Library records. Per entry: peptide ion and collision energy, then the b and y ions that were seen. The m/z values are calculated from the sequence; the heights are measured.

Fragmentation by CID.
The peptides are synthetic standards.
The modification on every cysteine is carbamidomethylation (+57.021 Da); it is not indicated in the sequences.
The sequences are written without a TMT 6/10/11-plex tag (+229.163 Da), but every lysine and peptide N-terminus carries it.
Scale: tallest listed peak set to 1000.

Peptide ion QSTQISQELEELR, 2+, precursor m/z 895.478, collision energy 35
288.203  353 y2
358.229  412 b1
394.711  59 y6²⁺
417.246  294 y3
445.261  353 b2
502.256  118 y8²⁺
546.308  353 b3
558.798  118 y9²⁺
659.372  412 y5
673.352  529 y11²⁺
674.367  882 b4
716.868  294 y12²⁺
787.451  706 b5
788.415  471 y6
874.483  412 b6
916.473  177 y7
1002.542  235 b7
1003.505  1000 y8
1116.589  294 y9
1131.584  412 b8
1244.668  412 b9
1345.696  294 y11
1373.711  412 b10
1432.728  647 y12
1502.754  529 b11
1615.838  235 b12

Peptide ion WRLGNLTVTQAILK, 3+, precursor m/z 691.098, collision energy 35
376.276  260 y1
428.753  20 b5²⁺
485.295  30 b6²⁺
489.360  530 y2
535.819  110 b7²⁺
572.351  20 b2
585.353  130 b8²⁺
602.444  370 y3
635.877  160 b9²⁺
665.419  10 y10²⁺
673.481  340 y4
699.906  450 b10²⁺
735.425  1000 b11²⁺
791.967  510 b12²⁺
801.540  110 y5
828.522  20 y13²⁺
848.509  220 b13²⁺
856.499  10 b5
902.587  150 y6
969.583  20 b6
1001.656  30 y7
1070.631  40 b7
1102.703  10 y8
1169.699  60 b8
1270.747  30 b9
1469.843  10 b11

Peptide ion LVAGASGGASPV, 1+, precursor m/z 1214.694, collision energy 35
343.254  10 b1
442.323  80 b2
513.360  100 b3
570.381  80 b4
641.418  150 b5
702.342  10 y9
728.450  130 b6
773.379  30 y10
785.472  70 b7
842.493  180 b8
872.447  20 y11
913.530  460 b9
1000.562  1000 b10
1097.615  30 b11